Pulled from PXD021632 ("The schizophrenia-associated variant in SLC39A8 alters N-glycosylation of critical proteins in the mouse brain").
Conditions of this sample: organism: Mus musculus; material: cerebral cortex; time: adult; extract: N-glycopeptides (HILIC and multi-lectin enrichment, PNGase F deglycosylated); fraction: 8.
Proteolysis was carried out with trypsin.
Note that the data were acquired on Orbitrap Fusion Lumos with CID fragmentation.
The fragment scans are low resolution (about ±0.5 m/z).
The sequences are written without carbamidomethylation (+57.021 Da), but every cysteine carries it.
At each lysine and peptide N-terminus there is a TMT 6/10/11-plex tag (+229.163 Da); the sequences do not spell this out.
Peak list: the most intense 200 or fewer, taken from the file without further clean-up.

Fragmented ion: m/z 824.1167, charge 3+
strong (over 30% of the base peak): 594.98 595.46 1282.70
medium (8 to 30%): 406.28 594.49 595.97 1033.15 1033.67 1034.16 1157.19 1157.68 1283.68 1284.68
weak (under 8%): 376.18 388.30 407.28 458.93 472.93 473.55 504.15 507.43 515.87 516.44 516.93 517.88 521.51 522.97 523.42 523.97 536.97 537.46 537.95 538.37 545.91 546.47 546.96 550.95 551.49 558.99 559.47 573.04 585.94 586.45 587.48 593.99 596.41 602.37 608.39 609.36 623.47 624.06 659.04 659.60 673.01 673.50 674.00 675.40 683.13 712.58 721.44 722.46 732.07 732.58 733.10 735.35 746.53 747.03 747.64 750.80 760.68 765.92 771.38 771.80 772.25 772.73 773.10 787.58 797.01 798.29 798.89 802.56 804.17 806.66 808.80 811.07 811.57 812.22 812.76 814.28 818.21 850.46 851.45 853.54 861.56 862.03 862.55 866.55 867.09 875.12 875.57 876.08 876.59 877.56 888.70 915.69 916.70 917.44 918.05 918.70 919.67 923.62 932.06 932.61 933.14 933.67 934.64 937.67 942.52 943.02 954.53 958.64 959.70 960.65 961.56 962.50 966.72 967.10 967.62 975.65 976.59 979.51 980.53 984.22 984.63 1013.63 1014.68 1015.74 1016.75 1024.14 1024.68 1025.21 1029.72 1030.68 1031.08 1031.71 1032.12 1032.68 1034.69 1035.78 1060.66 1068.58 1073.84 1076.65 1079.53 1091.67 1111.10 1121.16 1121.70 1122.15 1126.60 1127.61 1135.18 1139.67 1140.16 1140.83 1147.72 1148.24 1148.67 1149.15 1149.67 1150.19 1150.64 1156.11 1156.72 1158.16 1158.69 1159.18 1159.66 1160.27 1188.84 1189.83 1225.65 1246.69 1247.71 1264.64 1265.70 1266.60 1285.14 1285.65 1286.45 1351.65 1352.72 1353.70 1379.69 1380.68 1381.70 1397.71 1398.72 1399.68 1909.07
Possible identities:
1. KKEN(+0.98)GVFEEISN(+0.98)SSGR - high, 98%
Modifications: deamidation on N4 and deamidation on N12 | Molecular formula: C98[13C]12H179N24[15N]3O36 | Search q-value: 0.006 | Precursor neutral mass: 2469.328 Da | Stretches of unproven order: K1-E3, G5-E8, S11-N12, S13-G15
Assignments: y4 406.28 | y4 iso1 407.28 | b3 2+ 537.46 | b4 2+ 594.98 | y7 721.44 | y7 iso1 722.46 | y8 850.46 | y8 iso1 851.45 | b9 2+ 875.57 | b10 2+ 932.06 | b12-H2O 2+ 1024.14 | b12 2+ 1033.15 | b15 2+ 1148.67 | y12 1282.70 | y12 iso1 1283.68 | y13 1397.71 | y13 iso1 1398.72